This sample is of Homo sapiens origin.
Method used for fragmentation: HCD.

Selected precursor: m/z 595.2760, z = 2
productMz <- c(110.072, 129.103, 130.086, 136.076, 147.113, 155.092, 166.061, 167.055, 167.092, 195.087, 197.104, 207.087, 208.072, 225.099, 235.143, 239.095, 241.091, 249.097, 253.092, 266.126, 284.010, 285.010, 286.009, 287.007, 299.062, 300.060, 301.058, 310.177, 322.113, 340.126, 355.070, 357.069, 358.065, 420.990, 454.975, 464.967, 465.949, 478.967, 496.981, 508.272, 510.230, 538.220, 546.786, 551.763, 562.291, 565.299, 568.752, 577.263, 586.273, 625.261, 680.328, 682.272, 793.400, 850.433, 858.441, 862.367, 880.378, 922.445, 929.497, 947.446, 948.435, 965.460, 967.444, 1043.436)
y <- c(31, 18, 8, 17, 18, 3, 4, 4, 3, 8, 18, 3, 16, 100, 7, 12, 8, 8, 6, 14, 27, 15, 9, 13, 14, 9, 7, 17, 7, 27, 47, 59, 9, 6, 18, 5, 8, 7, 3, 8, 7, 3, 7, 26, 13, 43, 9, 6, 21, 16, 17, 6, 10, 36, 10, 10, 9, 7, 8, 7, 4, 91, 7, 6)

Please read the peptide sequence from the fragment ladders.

Taking the precursor at m/z 595.2760 with its charge of 2+, we get a neutral mass of 1188.537 Da.

y series from the C-terminal end, starting value H2O + H+ (19.018):
y1 147.113: +128.095 = K
y2 310.177: +163.064 = Y
y4 508.272: +198.095 = a gap that fits P + T (order open)
y5 565.299: +57.027 = G
y6 680.328: +115.029 = D
y7 793.400: +113.072 = L/I
y8 850.433: +57.033 = G
y9 965.460: +115.027 = D
How far from the last y ion to MH+? 224.08 = a gap that fits H + S (order open)

b series, read from the N-terminus, starting from a proton (1.007):
b2 225.099: +224.092 = a gap that fits H + S (order open)
b3 340.126: +115.027 = D
b5 510.230: +170.104 = a gap that fits A + V, or G + L/I (order open)
b6 625.261: +115.031 = D
b7 682.272: +57.011 = G
b9 880.378: +198.106 = a gap that fits P + T (order open)
b10 1043.436: +163.058 = Y
The whole peptide (MH+ - H2O) lies 128.10 above the last b ion, matching K

Together the steps give (224.092 Da)DGLDG(198.106 Da)YK, with each open stretch written as its mass. Any L could be I.

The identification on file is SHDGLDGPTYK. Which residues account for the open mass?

224.092 = SH (calculated 224.091)
198.106 = PT (calculated 198.100)
Peptide mass: 1188.541 Da (calculated).

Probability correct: 99%
Fragment matches:
  225.099 b2
  965.460 y9
  565.299 y5
  850.433 y8
  110.072 H immonium
  340.126 b3
  551.763 y10(2+)
  586.273 parent-H2O(2+)
  129.103 y1-H2O
  197.104 a2
  147.113 y1
  136.076 Y immonium
  680.328 y6
  310.177 y2
  625.261 b6
  862.367 b9-H2O
  793.400 y7
  880.378 b9
  508.272 y4
  130.086 y1-NH3
  510.230 b5
  947.446 y9-H2O
  322.113 b3-H2O
  253.092 internal-HD
  1043.436 b10
  682.272 b7
  948.435 y9-NH3
  207.087 b2-H2O